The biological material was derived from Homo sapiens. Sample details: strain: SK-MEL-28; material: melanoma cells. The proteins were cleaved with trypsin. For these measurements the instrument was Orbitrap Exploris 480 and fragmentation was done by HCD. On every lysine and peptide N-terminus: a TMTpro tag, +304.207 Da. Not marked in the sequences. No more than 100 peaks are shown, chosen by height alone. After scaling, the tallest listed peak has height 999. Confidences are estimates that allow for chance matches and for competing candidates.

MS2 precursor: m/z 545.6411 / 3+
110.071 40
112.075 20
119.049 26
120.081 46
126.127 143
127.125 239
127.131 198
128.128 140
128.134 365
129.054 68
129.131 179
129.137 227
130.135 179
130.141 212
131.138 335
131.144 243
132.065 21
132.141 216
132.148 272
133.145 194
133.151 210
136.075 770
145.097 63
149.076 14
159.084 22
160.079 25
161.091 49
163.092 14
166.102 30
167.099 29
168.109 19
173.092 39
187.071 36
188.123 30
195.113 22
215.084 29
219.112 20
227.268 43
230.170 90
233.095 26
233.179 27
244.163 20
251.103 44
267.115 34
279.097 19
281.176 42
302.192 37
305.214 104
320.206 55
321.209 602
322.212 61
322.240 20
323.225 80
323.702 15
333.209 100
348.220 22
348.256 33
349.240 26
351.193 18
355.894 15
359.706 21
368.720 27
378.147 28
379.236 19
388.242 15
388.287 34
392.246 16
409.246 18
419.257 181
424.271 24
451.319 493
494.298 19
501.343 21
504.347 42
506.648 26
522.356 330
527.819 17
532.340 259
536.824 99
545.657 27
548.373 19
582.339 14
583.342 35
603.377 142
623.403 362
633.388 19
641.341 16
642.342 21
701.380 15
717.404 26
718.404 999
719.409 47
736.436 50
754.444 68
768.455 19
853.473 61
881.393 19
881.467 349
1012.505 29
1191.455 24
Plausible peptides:
  NIADYMTAK (confidence 0.99)
Mods: only the fixed ones; Molecular formula: C60[13C]14H121N13[15N]4O21S; Theoretical neutral mass: 1633.8995 Da; Precursor error: +1.2 ppm; Bonds covered: 8 of 8; Neutral mass: 1633.901 Da; Residues whose order the peaks leave open: none
Fragment assignments:
ion	m/z
y1 +K	451.32
y2 +A	522.36
y3 +T	623.40
y4 +M	754.44
b1 +N	419.26
b2 +I	532.34
b3 +A	603.38
b4 +D	718.40
b5 +Y	881.47
b6 +M	1012.51
y4-H2O	736.44
y4-H2O^2	368.72
b4-NH3	701.38
a2	504.35
a5	853.47
int. TA-CO	145.10
int. TA	173.09
int. AD	187.07
int. MT-H2O	215.08
int. MT	233.10
int. DY-CO	251.10
int. DY	279.10
Imm-Y	136.08
intact tag	305.21
reporter	126.13
reporter	127.13
reporter	127.13
reporter	128.13
reporter	128.13
reporter	129.13
reporter	129.14
reporter	130.14
reporter	130.14
reporter	131.14
reporter	131.14
reporter	132.14
reporter	132.15
reporter	133.15
reporter	133.15
b4 isotope	719.41